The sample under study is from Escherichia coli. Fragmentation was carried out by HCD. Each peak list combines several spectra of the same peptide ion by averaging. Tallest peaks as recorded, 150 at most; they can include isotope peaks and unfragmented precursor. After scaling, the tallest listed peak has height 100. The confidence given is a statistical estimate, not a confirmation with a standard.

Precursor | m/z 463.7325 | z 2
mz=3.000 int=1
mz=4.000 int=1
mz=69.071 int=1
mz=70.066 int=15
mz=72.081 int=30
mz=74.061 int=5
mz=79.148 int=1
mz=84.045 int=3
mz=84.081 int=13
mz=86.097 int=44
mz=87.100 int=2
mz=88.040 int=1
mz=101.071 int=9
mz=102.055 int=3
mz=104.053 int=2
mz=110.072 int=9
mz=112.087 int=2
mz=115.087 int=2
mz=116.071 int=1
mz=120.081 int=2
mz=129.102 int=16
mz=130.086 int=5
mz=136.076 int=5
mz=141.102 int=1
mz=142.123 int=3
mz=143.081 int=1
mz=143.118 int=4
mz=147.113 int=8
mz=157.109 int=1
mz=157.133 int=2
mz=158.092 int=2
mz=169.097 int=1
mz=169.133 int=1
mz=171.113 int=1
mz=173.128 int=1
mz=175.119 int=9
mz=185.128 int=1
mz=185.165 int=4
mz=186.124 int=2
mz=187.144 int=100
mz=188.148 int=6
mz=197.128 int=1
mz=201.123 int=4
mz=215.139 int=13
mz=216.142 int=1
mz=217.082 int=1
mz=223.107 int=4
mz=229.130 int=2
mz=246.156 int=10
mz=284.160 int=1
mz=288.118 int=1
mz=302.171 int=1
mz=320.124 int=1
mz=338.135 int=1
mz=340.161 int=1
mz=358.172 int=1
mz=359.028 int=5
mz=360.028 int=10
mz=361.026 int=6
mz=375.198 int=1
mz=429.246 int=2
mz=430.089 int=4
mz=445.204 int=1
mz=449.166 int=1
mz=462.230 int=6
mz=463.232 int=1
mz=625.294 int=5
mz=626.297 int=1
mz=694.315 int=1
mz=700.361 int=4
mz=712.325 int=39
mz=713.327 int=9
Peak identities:
* 175.119 = y1+ +R
* 246.156 = y2+ +A
* 375.198 = y3+ +E
* 625.294 = y5+ +YS
* 712.325 = y6+ +S
* 215.139 = b2+ +TI
* 302.171 = b3+ +S
* 157.109 = y1-H2O+
* 158.092 = y1-NH3+
* 229.130 = y2-NH3+
* 358.172 = y3-NH3+
* 445.204 = y4-NH3+
* 223.107 = y4-NH3++
* 694.315 = y6-H2O+
* 197.128 = b2-H2O+
* 284.160 = b3-H2O+
* 74.061 = a1+
* 187.144 = a2+
* 173.128 = int. IS-CO
* 201.123 = int. IS
* 217.082 = int. SE
* 288.118 = int. SEA
* 320.124 = int. SYS-H2O
* 338.135 = int. SYS
* 84.045 = imm(E-H2O)
* 86.097 = imm(L/I)
* 102.055 = imm(E)
* 112.087 = imm(R-NH3)
* 136.076 = imm(Y)
* 87.100 = imm(L/I) iso1
* 188.148 = a2+ iso1
* 216.142 = b2+ iso1
* 626.297 = y5+ iso1
* 713.327 = y6+ iso1
Sequences that fit:
- TISYSEAR | confident
Modifications: none
Chemical formula: C39H63N11O15
Monoisotopic mass: 925.4505 Da
Protein: Antitoxin YefM (yefM, P69346)